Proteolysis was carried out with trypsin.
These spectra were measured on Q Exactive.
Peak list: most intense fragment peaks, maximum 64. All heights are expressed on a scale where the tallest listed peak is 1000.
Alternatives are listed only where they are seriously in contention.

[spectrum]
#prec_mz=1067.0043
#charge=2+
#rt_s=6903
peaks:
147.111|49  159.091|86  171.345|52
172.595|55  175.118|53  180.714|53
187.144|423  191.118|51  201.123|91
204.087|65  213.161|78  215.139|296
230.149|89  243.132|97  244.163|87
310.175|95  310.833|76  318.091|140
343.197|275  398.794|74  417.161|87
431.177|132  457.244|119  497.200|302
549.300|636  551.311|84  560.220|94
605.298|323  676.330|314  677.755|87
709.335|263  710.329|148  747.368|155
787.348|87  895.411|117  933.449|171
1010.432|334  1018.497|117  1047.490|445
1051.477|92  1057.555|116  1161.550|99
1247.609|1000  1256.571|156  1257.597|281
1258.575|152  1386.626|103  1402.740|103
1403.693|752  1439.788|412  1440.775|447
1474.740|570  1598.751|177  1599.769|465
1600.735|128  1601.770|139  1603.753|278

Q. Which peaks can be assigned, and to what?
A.
y12: 1247.61
y14: 1403.69
y15: 1474.74
y10: 1047.49
y6: 605.30
y7: 676.33
y16: 1603.75
y9: 933.45
y8: 747.37
internal-SDD: 318.09
internal-SDDL: 431.18
b13: 1386.63
b4: 417.16
b8: 787.35
imm. W: 159.09
y1: 175.12

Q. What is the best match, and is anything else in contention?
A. VSDDLEAGVSLNWAAGSNATR (prob. 90%)

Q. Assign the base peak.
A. That's y12 at m/z 1247.609, in other words the last 12 residues (SLNWAAGSNATR), charge 1+.

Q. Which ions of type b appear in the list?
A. b4, b8 and b13.

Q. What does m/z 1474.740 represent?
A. Peak m/z 1474.740 -> y15: the last 15 residues (AGVSLNWAAGSNATR), charge 1+.

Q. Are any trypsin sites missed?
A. The peptide contains none.